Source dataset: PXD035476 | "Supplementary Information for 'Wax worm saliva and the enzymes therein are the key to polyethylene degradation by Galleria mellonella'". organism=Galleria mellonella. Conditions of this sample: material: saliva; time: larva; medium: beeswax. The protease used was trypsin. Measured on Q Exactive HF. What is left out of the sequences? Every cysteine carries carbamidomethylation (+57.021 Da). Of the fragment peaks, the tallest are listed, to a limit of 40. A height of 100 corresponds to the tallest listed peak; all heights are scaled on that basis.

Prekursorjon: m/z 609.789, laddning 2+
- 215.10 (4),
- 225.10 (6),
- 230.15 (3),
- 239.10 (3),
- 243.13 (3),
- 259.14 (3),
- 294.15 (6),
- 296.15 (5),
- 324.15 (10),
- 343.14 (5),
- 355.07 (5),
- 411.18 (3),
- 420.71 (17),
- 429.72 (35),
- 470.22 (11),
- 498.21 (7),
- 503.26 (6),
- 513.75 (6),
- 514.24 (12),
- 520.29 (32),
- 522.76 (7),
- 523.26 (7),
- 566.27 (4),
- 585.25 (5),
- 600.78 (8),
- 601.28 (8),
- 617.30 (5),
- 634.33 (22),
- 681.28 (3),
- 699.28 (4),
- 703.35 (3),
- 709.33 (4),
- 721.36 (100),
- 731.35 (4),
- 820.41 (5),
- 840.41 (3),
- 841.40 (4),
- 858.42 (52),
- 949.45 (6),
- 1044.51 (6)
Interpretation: SSWHSNPFTR (99%)
PTMs: none
Elemental formula: C54H75N17O16
Monoisotopic mass: 1217.5578 Da
Explained intensity: 90%
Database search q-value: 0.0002
Neutral mass: 1217.563 Da
Stretches of unproven order: P7-R10
Peaks accounted for:
- 225.10: int(HS)
- 259.14: y2-17
- 296.15: int(WH-28)
- 324.15: int(WH)
- 343.14: b3-18
- 411.18: int(SWH)
- 420.71: y7-18^2
- 429.72: y7^2
- 470.22: a4
- 498.21: b4
- 503.26: y4-17
- 513.75: y8-18^2
- 514.24: y8-17^2
- 520.29: y4
- 522.76: y8^2
- 523.26: y8^2 13C
- 566.27: y9^2
- 585.25: b5
- 600.78: p-18^2
- 601.28: p-18^2 13C
- 617.30: y5-17
- 634.33: y5
- 681.28: b6-18
- 699.28: b6
- 703.35: y6-18
- 721.36: y6
- 840.41: y7-18
- 841.40: y7-17
- 858.42: y7
- 1044.51: y8